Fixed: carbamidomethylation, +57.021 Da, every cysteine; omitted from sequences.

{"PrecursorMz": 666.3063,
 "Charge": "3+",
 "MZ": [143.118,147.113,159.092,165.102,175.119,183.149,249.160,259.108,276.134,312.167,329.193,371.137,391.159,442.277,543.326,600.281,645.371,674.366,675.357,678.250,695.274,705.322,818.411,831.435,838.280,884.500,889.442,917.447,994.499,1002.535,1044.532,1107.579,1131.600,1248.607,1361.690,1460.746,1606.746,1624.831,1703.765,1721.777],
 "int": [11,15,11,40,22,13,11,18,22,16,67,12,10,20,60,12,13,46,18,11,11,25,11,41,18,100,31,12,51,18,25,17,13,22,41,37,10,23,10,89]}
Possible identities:
* FQDYFDHCPLMTIPGR (confidence 99%)
Modifications: only the fixed ones; Molecular formula: C90H129N23O25S2; Calculated mass: 1995.8971 Da; Error: -0.0 ppm; Share of listed intensity explained: 53%; Bond coverage: 9 of 15; Residues the ladder does not order: F1-Q2, Y4-H7, P9-L10, P14-G15
Peak annotations: 165.102 y3^2; 175.119 y1; 259.108 b2-17; 276.134 b2; 312.167 y3-17; 329.193 y3; 391.159 b3; 442.277 y4; 543.326 y5; 674.366 y6; 884.500 y8; 1044.532 y9; 1606.746 y13; 1703.765 y14-18; 1721.777 y14

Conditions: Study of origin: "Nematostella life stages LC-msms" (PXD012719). Sample origin: Nematostella vectensis. The enzyme used for digestion was trypsin. For these measurements the instrument was Q Exactive. Note that fragments of known charge are reported as if singly charged.